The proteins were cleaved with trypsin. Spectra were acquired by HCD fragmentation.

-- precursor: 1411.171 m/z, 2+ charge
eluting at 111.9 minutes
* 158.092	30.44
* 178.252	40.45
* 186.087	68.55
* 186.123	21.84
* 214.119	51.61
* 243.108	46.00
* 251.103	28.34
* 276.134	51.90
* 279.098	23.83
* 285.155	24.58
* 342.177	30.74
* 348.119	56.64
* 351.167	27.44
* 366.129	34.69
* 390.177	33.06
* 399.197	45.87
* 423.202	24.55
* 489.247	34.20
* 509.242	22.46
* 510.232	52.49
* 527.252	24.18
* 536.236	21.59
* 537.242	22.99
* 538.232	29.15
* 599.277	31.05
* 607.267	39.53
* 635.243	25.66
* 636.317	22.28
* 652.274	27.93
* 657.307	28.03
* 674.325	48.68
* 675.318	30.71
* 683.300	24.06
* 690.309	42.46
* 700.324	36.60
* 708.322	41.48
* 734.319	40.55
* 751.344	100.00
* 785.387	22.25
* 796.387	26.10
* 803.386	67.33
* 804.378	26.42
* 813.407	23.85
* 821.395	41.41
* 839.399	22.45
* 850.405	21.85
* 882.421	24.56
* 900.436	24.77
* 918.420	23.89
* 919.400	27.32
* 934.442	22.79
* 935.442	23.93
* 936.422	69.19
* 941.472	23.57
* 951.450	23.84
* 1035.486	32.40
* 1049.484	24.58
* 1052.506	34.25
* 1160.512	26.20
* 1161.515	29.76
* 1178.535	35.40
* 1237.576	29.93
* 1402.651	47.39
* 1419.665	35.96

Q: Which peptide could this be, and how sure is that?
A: DYSLGATLNNEQITTVDFFQNVNAF 0.99

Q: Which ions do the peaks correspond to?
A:
251.103  a2
279.098  b2
285.155  int(VNA)
342.177  int(LNN)
348.119  b3-H2O
351.167  y3
366.129  b3
390.177  int(FQN)
399.197  int(NVNA)
423.202  int(FFQ)
489.247  int(FQNV)
536.236  b5
537.242  int(FFQN)
607.267  b6
675.318  y6-NH3
690.309  b7-H2O
708.322  b7
803.386  b8-H2O
821.395  b8
839.399  y7
918.420  b9-NH3
935.442  b9
1049.484  b10
1160.512  b11-H2O
1161.515  b11-NH3
1178.535  b11
1402.651  y12
1419.665  b13